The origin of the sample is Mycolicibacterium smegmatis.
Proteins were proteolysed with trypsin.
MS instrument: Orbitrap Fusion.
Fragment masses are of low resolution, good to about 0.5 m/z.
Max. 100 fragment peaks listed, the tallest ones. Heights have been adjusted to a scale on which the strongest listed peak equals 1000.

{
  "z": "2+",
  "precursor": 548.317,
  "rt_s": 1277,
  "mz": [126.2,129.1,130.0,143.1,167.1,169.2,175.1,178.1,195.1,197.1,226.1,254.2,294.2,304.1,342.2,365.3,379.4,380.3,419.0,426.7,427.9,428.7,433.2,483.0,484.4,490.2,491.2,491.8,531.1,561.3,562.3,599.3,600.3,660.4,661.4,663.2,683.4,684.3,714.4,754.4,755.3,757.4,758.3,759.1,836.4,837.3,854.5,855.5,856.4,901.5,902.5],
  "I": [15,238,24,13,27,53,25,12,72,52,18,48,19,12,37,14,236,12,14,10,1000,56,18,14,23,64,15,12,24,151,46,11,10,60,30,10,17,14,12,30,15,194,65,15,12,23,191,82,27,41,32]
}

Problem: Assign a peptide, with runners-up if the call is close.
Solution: IKPPVAGGSNR (99%)

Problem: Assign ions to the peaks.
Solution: 175.1 = y1, 379.4 = y8++, 427.9 = y9++, 490.2 = y5, 491.2 = y5 13C, 561.3 = y6, 562.3 = y6 13C, 660.4 = y7, 661.4 = y7 13C, 757.4 = y8, 758.3 = y8 13C, 837.3 = y9-NH3, 854.5 = y9, 855.5 = y9 13C

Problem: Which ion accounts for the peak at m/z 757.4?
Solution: The peak at m/z 757.4 is assigned to y8, which represents the last 8 residues (PVAGGSNR), charge 1+.

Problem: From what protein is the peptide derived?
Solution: Catalase-peroxidase 1 (katG1, A0R609), residues 32 to 42.